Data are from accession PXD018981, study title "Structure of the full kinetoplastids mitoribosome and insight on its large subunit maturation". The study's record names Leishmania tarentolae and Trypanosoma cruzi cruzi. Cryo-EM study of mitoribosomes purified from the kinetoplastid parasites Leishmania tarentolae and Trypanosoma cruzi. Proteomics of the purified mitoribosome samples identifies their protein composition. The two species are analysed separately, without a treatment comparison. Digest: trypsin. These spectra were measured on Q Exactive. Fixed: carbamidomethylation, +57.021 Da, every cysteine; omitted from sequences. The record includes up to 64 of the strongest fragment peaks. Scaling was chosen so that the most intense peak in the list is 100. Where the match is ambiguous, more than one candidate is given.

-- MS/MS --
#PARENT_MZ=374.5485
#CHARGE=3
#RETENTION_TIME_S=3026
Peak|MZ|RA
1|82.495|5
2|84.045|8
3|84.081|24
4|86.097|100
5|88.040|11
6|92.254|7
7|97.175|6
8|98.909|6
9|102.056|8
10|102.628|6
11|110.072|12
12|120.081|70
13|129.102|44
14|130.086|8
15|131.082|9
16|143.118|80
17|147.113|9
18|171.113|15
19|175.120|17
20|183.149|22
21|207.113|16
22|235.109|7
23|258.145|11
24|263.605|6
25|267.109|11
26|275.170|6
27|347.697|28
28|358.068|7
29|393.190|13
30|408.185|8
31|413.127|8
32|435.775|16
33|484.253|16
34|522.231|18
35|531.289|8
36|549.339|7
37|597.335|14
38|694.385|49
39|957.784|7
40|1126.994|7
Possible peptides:
- AVSGLPLHEAK - very high
Monoisotopic mass: 1120.6241 Da
Intensity explained: 60%
Backbone bonds with an ion: 6 of 10
Measured neutral mass: 1120.624 Da
Assignments:
- imm(E-H2O), 84.045
- imm(K-NH3), 84.081
- imm(L/I), 86.097
- imm(E), 102.056
- imm(H), 110.072
- y1-H2O+, 129.102
- y1-NH3+, 130.086
- a2+, 143.118
- y1+, 147.113
- b2+, 171.113
- b3+, 258.145
- int. HE, 267.109
- y6++, 347.697
- y4+, 484.253
- y5+, 597.335
- y6+, 694.385